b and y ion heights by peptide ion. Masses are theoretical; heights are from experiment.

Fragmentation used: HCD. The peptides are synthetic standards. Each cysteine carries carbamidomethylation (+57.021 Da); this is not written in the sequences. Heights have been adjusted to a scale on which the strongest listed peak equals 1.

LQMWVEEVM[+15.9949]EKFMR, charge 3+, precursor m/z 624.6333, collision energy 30
175.119|0.15 [y1]
242.150|1.00 [b2]
306.159|0.03 [y2]
373.190|0.09 [b3]
453.228|0.12 [y3]
478.738|0.09 [y7++]
543.260|0.05 [y8++]
581.323|0.03 [y4]
607.781|0.32 [y9++]
657.315|0.57 [y10++]
710.365|0.08 [y5]
750.355|0.49 [y11++]
783.870|0.38 [b12++]
815.875|0.79 [y12++]
857.401|0.18 [y6]
879.904|0.04 [y13++]
956.469|0.09 [y7]
1085.512|0.16 [y8]
1214.554|0.22 [y9]
1313.623|0.15 [y10]

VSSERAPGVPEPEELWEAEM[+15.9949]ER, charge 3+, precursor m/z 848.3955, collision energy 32
175.119|0.24 [y1]
187.108|0.04 [b2]
451.197|0.06 [y3]
490.762|0.06 [b10++]
559.283|0.10 [b5]
580.240|0.11 [y4]
630.321|0.09 [b6]
717.814|0.19 [y11++]
780.319|0.35 [y6]
784.395|0.26 [b8]
883.463|1.00 [b9]
966.399|0.41 [y7]
980.516|0.08 [b10]
1079.483|0.14 [y8]
1109.559|0.62 [b11]
1206.611|0.10 [b12]
1208.525|0.09 [y9]
1335.654|0.07 [b13]
1434.621|0.14 [y11]

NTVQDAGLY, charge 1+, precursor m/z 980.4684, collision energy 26
182.081|0.02 [y1]
216.098|0.55 [b2]
295.165|0.05 [y2]
315.166|0.46 [b3]
423.224|0.07 [y4]
443.225|0.46 [b4]
558.252|0.67 [b5]
629.289|0.52 [b6]
666.309|0.76 [y6]
686.310|0.81 [b7]
765.378|0.21 [y7]
799.394|1.00 [b8]
866.425|0.04 [y8]

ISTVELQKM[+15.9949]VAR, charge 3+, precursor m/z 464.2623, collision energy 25
175.119|0.01 [y1]
201.123|0.11 [b2]
246.156|0.01 [y2]
302.171|0.01 [b3]
310.681|0.01 [y5++]
345.224|0.01 [y3]
374.710|0.01 [y6++]
431.252|0.04 [y7++]
492.260|0.03 [y4]
495.774|0.11 [y8++]
530.282|0.01 [b5]
545.308|0.13 [y9++]
595.832|0.59 [y10++]
620.355|0.02 [y5]
639.348|1.00 [y11++]
748.413|0.03 [y6]
861.497|0.03 [y7]
990.540|0.03 [y8]

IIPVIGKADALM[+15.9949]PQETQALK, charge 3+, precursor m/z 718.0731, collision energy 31
147.113|0.13 [y1]
227.175|0.20 [b2]
260.197|0.05 [y2]
331.234|0.05 [y3]
423.297|0.02 [b4]
457.751|0.44 [y8++]
459.293|0.03 [y4]
531.268|0.08 [y9++]
560.340|0.08 [y5]
623.329|0.02 [y11++]
689.383|0.10 [y6]
780.409|0.02 [y14++]
808.919|0.11 [y15++]
817.441|0.08 [y7]
865.461|0.36 [y16++]
914.494|1.00 [y8]
914.995|0.10 [y17++]
963.522|0.36 [y18++]
1061.530|0.09 [y9]
1174.614|0.03 [y10]
1245.651|0.04 [y11]
1360.678|0.04 [y12]
1431.715|0.03 [y13]

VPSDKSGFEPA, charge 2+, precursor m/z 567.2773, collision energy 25
187.108|0.74 [y2]
197.128|0.08 [b2]
284.160|0.01 [b3]
316.150|0.02 [y3]
399.187|0.01 [b4]
469.217|0.01 [y9++]
474.227|0.05 [b9++]
517.743|1.00 [y10++]
522.753|0.08 [b10++]
527.282|0.02 [b5]
607.272|0.01 [y6]
614.314|0.01 [b6]
671.336|0.01 [b7]
735.367|0.01 [y7]
818.404|0.04 [b8]
850.394|0.02 [y8]
937.426|0.23 [y9]
947.447|0.65 [b9]
1034.479|0.10 [y10]

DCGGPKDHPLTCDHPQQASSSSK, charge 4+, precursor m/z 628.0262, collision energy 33
147.113|0.16 [y1]
234.145|0.11 [y2]
276.065|0.22 [b2]
321.177|0.08 [y3]
390.108|0.06 [b4]
408.209|0.06 [y4]
434.174|0.18 [b8++]
460.228|1.00 [y9++]
495.241|0.11 [y5]
528.757|0.06 [y10++]
530.886|0.05 [b14+++]
539.243|0.07 [b10++]
548.255|0.88 [y15+++]
566.278|0.16 [y6]
593.941|0.06 [y16+++]
648.609|0.06 [b17+++]
666.286|0.14 [y12++]
672.288|0.06 [b18+++]
694.337|0.18 [y7]
707.332|0.20 [y19+++]
716.810|0.66 [y13++]
726.340|0.16 [y20+++]
727.295|0.17 [b13++]
730.282|0.11 [b7]
745.347|0.89 [y21+++]
773.352|0.40 [y14++]
795.825|0.21 [b14++]
821.878|0.45 [y15++]
822.395|0.49 [y8]
867.341|0.63 [b8]
919.448|0.33 [y9]
1178.526|0.04 [b11]

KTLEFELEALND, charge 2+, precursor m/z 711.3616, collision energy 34
134.045|0.10 [y1]
230.150|0.03 [b2]
248.088|1.00 [y2]
343.234|0.06 [b3]
361.172|0.10 [y3]
374.697|0.04 [b6++]
431.239|0.03 [b7++]
432.209|0.03 [y4]
472.277|0.14 [b4]
495.761|0.07 [b8++]
531.279|0.03 [b9++]
561.251|0.01 [y5]
587.821|0.01 [b10++]
619.345|0.12 [b5]
674.336|0.01 [y6]
748.388|0.27 [b6]
861.472|0.25 [b7]
990.514|0.35 [b8]
1061.551|0.51 [b9]
1174.635|0.10 [b10]

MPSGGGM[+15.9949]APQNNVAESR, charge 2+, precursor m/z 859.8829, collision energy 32
175.119|0.07 [y1]
229.101|0.09 [b2]
262.151|0.28 [y2]
316.133|0.12 [b3]
373.154|0.03 [b4]
391.194|0.13 [y3]
430.175|0.03 [b5]
462.231|0.29 [y4]
487.197|0.03 [b6]
507.752|0.12 [y9++]
543.270|0.03 [y10++]
561.299|0.09 [y5]
616.788|0.01 [y11++]
634.232|0.08 [b7]
645.299|0.01 [y12++]
673.810|0.01 [y13++]
675.342|0.09 [y6]
702.320|0.02 [y14++]
705.269|0.14 [b8]
745.836|0.03 [y15++]
789.385|0.12 [y7]
794.363|0.38 [y16++]
802.322|0.01 [b9]
917.444|0.05 [y8]
930.381|0.01 [b10]
1014.496|1.00 [y9]
1044.424|0.01 [b11]
1085.533|0.26 [y10]
1158.467|0.01 [b12]
1232.569|0.02 [y11]
1257.535|0.02 [b13]
1289.590|0.05 [y12]
1328.572|0.01 [b14]
1346.612|0.04 [y13]
1403.633|0.06 [y14]
1457.615|0.01 [b15]
1490.665|0.09 [y15]
1587.718|0.01 [y16]